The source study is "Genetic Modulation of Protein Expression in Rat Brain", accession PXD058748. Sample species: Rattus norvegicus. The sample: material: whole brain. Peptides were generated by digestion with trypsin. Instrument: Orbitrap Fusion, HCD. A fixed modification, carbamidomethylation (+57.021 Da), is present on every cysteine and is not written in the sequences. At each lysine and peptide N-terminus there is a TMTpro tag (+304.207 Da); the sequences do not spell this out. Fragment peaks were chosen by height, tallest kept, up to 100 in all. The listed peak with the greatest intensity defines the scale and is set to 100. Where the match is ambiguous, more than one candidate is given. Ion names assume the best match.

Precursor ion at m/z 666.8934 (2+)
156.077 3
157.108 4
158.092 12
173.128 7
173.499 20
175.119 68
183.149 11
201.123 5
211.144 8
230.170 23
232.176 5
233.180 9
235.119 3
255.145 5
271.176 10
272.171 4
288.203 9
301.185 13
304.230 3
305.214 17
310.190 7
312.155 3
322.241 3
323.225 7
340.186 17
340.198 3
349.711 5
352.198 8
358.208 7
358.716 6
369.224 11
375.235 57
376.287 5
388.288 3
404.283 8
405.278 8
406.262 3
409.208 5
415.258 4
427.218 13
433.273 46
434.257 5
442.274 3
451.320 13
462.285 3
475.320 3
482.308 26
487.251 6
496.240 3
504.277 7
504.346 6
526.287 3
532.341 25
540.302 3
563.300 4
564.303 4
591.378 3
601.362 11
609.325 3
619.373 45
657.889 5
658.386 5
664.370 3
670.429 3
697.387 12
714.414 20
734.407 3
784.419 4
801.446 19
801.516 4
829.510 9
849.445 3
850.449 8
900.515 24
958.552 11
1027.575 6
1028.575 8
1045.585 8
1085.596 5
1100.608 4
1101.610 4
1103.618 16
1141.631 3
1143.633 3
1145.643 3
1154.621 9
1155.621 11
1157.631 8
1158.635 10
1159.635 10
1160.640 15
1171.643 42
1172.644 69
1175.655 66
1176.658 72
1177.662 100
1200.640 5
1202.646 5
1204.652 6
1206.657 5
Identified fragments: 175.119 is y1, 288.203 is y2, 375.235 is y3, 504.277 is y4, 714.414 is y6, 801.446 is y7, 900.515 is y8, 433.273 is b1, 532.341 is b2, 619.373 is b3, 829.510 is b5, 958.552 is b6, 1045.585 is b7, 157.108 is y1-18, 158.092 is y1-17, 271.176 is y2-17, 358.208 is y3-17, 487.251 is y4-17, 697.387 is y6-17, 784.419 is y7-17, 601.362 is b3-18, 1027.575 is b7-18, 1141.631 is b8-17, 405.278 is a1, 504.346 is a2, 591.378 is a3, 801.516 is a5, 657.889 is p-18^2, 658.386 is p-17^2, 340.186 is internal PIE, 427.218 is internal SPIE, 540.302 is internal PIESL, 305.214 is tag ion
Call: QVSPIESLR
Certainty: 99%
Modified residues: only the fixed ones | Calculated mass: 1331.7734 Da | Organism: Rattus norvegicus | Neutral mass: 1331.772 Da | Order not fixed by the main ion series: P4-I5